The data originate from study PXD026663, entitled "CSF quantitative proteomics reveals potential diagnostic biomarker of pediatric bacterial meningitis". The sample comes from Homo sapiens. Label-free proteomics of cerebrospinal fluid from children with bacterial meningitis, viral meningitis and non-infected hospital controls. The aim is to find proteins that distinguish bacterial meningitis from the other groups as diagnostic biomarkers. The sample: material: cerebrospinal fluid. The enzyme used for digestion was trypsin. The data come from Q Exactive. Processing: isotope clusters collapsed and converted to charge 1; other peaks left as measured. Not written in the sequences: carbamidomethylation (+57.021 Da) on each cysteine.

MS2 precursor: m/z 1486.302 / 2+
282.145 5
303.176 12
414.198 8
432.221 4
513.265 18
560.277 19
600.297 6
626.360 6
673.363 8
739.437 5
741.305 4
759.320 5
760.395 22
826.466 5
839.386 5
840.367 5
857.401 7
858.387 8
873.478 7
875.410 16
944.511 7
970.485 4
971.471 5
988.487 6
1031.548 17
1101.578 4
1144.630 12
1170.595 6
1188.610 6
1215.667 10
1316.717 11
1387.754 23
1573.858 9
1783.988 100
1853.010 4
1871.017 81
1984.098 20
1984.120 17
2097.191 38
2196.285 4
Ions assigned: {"y2 +QR": 303.176, "y3 +E": 432.221, "y5 +GA": 560.277, "y6 +L": 673.363, "y7 +S": 760.395, "y8 +L": 873.478, "y9 +A": 944.511, "y10 +S": 1031.548, "y11 +L": 1144.630, "y12 +A": 1215.667, "y13 +T": 1316.717, "y14 +A": 1387.754, "y16 +SV": 1573.858, "y18 +PL": 1783.988, "y19 +S": 1871.017, "y20 +L": 1984.098, "y21 +L": 2097.191, "b9": 875.410, "b10 +L": 988.487, "b11 +L": 1101.578, "b12 +S": 1188.610, "y19-H2O": 1853.010, "b8-NH3": 759.320, "b9-H2O": 857.401, "b9-NH3": 858.387, "b10-H2O": 970.485, "b10-NH3": 971.471, "b12-H2O": 1170.595, "internal PTTN": 414.198, "internal PTTNV": 513.265}
Suggested sequence: SSTSPTTNVLLSPLSVATALSALSLGAEQR, probability 0.99
PTMs: none | Elemental formula: C127H219N35O46 | Calculated monoisotopic mass: 2970.5873 Da | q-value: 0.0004 | From protein: Pigment epithelium-derived factor (SERPINF1, P36955) | Order not fixed by the main ion series: S1-V9, P13-L14, S15-V16, G26-A27, Q29-R30